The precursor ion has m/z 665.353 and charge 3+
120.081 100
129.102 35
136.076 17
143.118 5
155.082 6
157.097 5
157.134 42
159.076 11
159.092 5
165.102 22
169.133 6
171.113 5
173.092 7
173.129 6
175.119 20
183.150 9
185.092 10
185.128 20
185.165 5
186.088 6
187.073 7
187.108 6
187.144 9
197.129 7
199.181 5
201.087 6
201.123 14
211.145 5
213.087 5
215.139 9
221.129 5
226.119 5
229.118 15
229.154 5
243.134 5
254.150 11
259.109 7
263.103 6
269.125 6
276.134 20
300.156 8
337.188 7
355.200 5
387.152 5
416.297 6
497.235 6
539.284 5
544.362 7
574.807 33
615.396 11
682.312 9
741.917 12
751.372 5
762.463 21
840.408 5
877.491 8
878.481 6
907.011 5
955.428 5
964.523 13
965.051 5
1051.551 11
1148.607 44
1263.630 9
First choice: AIFQGTIDPSSDFAQLKR
Est. probability: 99%
Modifications: none | Monoisotopic mass: 1993.0269 Da | Share of listed intensity explained: 62% | Protein: Alanine--tRNA ligase (ALA1, A0A177DPC1) | Observed mass: 1993.037 Da | Order not fixed by the main ion series: A1-I2, F3-I7, L16-K17
Peak identities:
ion	m/z
imm F	120.081
int(PS-CO)	157.097
a2	157.134
int(GT)	159.076
y1	175.119
int(PS)	185.092
b2	185.128
int(QG)	186.088
int(TI-CO)	187.144
int(TI-H2O)	197.129
int(ID-CO)	201.123
int(DP)	213.087
int(TI)	215.139
int(ID)	229.118
int(DF)	263.103
int(FQ)	276.134
int(DPSS)	387.152
y3	416.297
y4	544.362
y10^2	574.807
y5	615.396
y6	762.463
y7	877.491
y8	964.523
y9	1051.551
y10	1148.607
y11	1263.630

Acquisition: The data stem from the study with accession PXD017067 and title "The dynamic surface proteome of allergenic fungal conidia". Experimental condition: organism: Alternaria alternata; material: resting conidia. Proteins were digested with trypsin. Note that the instrument was Q Exactive.